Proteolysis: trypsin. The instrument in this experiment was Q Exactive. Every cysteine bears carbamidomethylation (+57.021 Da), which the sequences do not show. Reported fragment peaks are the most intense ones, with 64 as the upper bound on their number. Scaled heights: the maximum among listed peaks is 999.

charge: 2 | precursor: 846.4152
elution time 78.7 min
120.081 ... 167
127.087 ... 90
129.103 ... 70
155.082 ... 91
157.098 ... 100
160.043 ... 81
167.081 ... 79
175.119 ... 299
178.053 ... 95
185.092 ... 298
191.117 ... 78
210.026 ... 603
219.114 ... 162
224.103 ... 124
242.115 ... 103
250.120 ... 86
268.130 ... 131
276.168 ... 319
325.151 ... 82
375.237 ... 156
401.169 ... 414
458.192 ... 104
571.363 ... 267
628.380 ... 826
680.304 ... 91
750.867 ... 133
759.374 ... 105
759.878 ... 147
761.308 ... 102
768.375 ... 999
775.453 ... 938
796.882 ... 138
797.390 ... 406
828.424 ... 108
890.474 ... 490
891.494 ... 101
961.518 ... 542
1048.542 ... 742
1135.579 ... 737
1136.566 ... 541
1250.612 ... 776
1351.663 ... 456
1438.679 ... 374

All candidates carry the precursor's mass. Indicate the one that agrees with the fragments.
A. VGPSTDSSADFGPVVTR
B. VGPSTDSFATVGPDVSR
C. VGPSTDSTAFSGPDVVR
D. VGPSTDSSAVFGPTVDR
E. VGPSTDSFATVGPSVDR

The answer is A. Matched b and y ion counts: 16 for A, 9 for B, 9 for C, 11 for D and 9 for E.

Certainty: 99%
Peak identities:
Imm-F 120.081
internal GP-CO 127.087
a2+ 129.103
internal GP 155.082
b2+ 157.098
internal PS-H2O 167.081
y1+ 175.119
internal PS 185.092
internal GPS-H2O 224.103
internal GPS 242.115
y2+ 276.168
y3+ 375.237
internal PSTD 401.169
y5+ 571.363
y6+ 628.380
y15-H2O++ 759.374
y15-H2O++ isotope 759.878
y15++ 768.375
y7+ 775.453
y16++ 796.882
y8+ 890.474
y9+ 961.518
y10+ 1048.542
y11+ 1135.579
y12+ 1250.612
y13+ 1351.663
y14+ 1438.679